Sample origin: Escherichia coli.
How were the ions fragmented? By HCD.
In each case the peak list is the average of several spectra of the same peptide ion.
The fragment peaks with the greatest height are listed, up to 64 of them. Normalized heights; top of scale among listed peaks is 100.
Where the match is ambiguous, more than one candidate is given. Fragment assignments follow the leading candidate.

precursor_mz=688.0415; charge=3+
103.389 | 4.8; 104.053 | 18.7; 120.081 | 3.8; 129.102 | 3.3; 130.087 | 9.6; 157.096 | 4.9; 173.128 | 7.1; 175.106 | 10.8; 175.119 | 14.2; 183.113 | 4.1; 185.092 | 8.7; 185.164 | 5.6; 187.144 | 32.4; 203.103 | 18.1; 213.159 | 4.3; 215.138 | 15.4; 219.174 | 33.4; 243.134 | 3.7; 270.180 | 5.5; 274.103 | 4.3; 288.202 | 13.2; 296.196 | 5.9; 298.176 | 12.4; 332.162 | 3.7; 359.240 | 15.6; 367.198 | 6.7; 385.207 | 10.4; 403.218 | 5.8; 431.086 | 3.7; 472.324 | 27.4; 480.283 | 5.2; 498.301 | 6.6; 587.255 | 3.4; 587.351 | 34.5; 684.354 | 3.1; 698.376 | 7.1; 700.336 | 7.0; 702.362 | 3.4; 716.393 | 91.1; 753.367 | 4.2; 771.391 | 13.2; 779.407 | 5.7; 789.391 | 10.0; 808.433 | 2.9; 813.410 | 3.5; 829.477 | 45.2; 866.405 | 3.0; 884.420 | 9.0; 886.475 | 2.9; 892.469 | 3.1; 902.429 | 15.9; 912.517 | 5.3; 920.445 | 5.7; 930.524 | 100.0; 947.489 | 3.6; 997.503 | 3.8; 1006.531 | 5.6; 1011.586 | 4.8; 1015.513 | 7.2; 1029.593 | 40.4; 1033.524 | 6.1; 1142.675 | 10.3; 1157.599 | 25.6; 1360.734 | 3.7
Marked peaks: 175.119 -> y1; 288.202 -> y2; 359.240 -> y3; 472.324 -> y4; 587.351 -> y5; 716.393 -> y6; 829.477 -> y7; 930.524 -> y8; 1029.593 -> y9; 1142.675 -> y10; 203.103 -> b2; 403.218 -> b4; 702.362 -> b7; 789.391 -> b8; 920.445 -> b9; 1033.524 -> b10; 698.376 -> y6-H2O; 912.517 -> y8-H2O; 1011.586 -> y9-H2O; 185.092 -> b2-H2O; 298.176 -> b3-H2O; 385.207 -> b4-H2O; 684.354 -> b7-H2O; 771.391 -> b8-H2O; 902.429 -> b9-H2O; 1015.513 -> b10-H2O; 175.106 -> a2; 185.164 -> internal LV-CO; 187.144 -> internal TI-CO; 213.159 -> internal LV; 215.138 -> internal TI; 243.134 -> internal IE; 274.103 -> internal GES; 332.162 -> internal SML; 104.053 -> M immonium
Best match: TTISLGESMLVTIEDLALR (prob. 0.99)
Elemental formula: C89H156N22O31S | Matched intensity: 77% | Bonds covered: 14 of 18